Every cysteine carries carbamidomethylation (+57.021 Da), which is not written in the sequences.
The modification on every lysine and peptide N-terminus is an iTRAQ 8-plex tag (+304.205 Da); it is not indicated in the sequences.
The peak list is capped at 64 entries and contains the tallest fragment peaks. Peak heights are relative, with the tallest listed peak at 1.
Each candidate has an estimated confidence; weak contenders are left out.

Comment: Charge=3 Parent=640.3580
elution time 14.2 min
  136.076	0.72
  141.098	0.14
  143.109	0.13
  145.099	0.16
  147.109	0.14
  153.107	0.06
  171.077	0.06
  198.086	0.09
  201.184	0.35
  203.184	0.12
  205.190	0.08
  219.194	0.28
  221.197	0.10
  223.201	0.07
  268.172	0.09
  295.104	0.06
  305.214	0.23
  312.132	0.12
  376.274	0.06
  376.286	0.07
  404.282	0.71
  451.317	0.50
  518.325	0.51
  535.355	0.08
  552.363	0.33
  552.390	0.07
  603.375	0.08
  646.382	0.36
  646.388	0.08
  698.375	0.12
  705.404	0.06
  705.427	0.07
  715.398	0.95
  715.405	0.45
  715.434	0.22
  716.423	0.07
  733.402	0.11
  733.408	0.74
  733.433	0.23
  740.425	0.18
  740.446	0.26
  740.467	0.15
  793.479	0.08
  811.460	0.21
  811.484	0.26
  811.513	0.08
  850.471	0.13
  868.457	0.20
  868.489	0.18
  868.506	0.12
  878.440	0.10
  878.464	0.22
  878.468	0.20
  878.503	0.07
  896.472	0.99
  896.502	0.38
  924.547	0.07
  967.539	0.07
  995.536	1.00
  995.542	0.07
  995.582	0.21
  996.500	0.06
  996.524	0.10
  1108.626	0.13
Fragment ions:
- y1+ +K, 451.317
- y2+ +T, 552.363
- y4+ +TS, 740.446
- y5+ +A, 811.484
- b1+ +V, 404.282
- b2+ +N, 518.325
- b3+ +Q, 646.382
- b4+ +S, 733.408
- b5+ +Y, 896.472
- b6+ +V, 995.542
- b7+ +I, 1108.626
- y2-NH3++, 268.172
- y5-H2O+, 793.479
- b4-H2O+, 715.405
- b5-H2O+, 878.468
- a1+, 376.286
- imm. Y, 136.076
- intact tag, 305.214
Candidates, best first:
1. VNQSYVIATSTK - 0.99
Calculated mass: 1918.0985 Da; Explained intensity: 46%; Bonds covered: 10 of 11; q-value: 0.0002; Neutral mass: 1918.052 Da; Residues the ladder does not order: T9-S10

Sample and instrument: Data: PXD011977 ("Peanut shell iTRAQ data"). The sample derives from Arachis hypogaea. Recorded for this sample: run type: fraction series; material: shell; extract: high-pH reversed-phase peptide fraction; itraq channels: mixed treatment conditions. Peptides were produced with trypsin as the protease. The measurements were made on TripleTOF 5600.